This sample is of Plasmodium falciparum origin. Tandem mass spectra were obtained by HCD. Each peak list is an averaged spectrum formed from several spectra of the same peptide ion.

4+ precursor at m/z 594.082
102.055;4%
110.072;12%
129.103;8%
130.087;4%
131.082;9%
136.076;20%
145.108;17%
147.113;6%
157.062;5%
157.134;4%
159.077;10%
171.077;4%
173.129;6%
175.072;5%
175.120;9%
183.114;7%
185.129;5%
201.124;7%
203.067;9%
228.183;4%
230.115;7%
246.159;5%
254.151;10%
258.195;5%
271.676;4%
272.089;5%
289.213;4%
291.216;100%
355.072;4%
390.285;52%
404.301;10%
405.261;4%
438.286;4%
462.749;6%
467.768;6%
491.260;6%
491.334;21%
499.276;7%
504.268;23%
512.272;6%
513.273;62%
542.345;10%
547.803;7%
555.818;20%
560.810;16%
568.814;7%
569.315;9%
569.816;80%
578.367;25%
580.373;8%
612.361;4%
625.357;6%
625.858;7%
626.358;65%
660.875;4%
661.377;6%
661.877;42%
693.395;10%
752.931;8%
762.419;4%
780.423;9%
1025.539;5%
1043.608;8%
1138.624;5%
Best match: [iTRAQ4plex]-YK[iTRAQ4plex]PSC[Carbamidomethyl]TILALSASDSTVK[iTRAQ4plex] (prob. 0.99)
Mods: an iTRAQ 4-plex tag on the N-terminus, an iTRAQ 4-plex tag on K2, carbamidomethylation on C5 and an iTRAQ 4-plex tag on K18; Chemical formula: C96[13C]9H177N24[15N]3O32S; Calculated mass: 2372.2987 Da; Matched intensity: 74%
Marked peaks: int(SA-CO) 131.082, imm Y 136.076, tag ion 145.108, int(LA-CO) 157.134, int(SA) 159.077, int(LS-CO) 173.129, int(SD-CO) 175.072, int(LS-H2O) 183.114, int(LA) 185.129, int(LS) 201.124, int(SD) 203.067, y1 291.216, y2 390.285, b5 2+ 462.749, y3 491.334, b6-H2O 2+ 504.268, b6 2+ 513.273, b7-H2O 2+ 560.810, b7 2+ 569.816, y4 578.367, b2 580.373, b8 2+ 626.358, b9 2+ 661.877, y5 693.395, b11-H2O 2+ 752.931, y6-H2O 762.419, y6 780.423, b6 1025.539, b7 1138.624